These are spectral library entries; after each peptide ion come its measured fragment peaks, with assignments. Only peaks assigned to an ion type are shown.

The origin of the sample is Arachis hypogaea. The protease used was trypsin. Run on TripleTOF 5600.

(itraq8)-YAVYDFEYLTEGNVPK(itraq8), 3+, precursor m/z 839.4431
peak 136.077 / 100 <Imm-Y>
peak 305.212 / 55 <whole tag>
peak 451.315 / 75 <y1>
peak 468.278 / 91 <b1>
peak 539.306 / 69 <b2>
peak 548.379 / 79 <y2>
peak 610.380 / 21 <a3>
peak 727.395 / 18 <y10++>
peak 801.442 / 55 <b4>
peak 916.478 / 88 <b5>
peak 1048.581 / 22 <y7>
peak 1063.547 / 34 <b6>
peak 1355.662 / 70 <b8>
peak 1468.745 / 17 <b9>
Certainty: 99%

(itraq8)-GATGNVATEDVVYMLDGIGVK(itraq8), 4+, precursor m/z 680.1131
peak 136.076 / 37 <Imm-Y>
peak 286.139 / 15 <internal LDG>
peak 305.207 / 18 <whole tag>
peak 314.168 / 8 <internal DVV>
peak 344.142 / 10 <internal EDV>
peak 346.123 / 35 <internal TED>
peak 360.156 / 8 <internal MLD>
peak 362.230 / 33 <b1>
peak 417.157 / 10 <internal ATED>
peak 417.172 / 14 <internal MLDG>
peak 433.266 / 28 <b2>
peak 451.313 / 97 <y1>
peak 534.308 / 29 <b3>
peak 550.380 / 16 <y2>
peak 591.324 / 16 <b4>
peak 607.400 / 100 <y3>
peak 687.369 / 8 <b5-H2O>
peak 705.375 / 12 <b5>
peak 720.480 / 8 <y4>
peak 776.446 / 16 <a6>
peak 804.440 / 83 <b6>
peak 875.488 / 38 <b7>
peak 875.508 / 24 <y6-NH3>
peak 892.530 / 16 <y6>
peak 958.531 / 11 <b8-H2O>
peak 976.532 / 14 <b8>
peak 1005.599 / 9 <y7>
peak 1105.563 / 8 <b9>
peak 1202.581 / 38 <b10-H2O>
peak 1220.596 / 30 <b10>
peak 1302.647 / 11 <b11-NH3>
peak 1319.681 / 15 <b11>
peak 1400.725 / 9 <b12-H2O>
peak 1418.737 / 14 <b12>
peak 1563.775 / 10 <b13-H2O>
Certainty: 99%

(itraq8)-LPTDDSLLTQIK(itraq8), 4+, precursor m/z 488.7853
peak 296.124 / 5 <internal PTD-H2O>
peak 300.083 / 6 <internal DDS-H2O>
peak 314.135 / 8 <internal PTD>
peak 318.095 / 5 <internal DDS>
peak 390.299 / 12 <a1>
peak 418.294 / 100 <b1>
peak 429.161 / 15 <internal PTDD>
peak 451.315 / 69 <y1>
peak 564.400 / 26 <y2>
peak 675.425 / 5 <y3-NH3>
peak 692.452 / 4 <y3>
peak 793.512 / 3 <y4>
peak 846.454 / 2 <b5>
peak 906.593 / 2 <y5>
peak 915.472 / 14 <b6-H2O>
peak 933.494 / 3 <b6>
peak 1018.574 / 2 <a7>
peak 1028.571 / 2 <b7-H2O>
peak 1046.575 / 2 <b7>
Certainty: 99%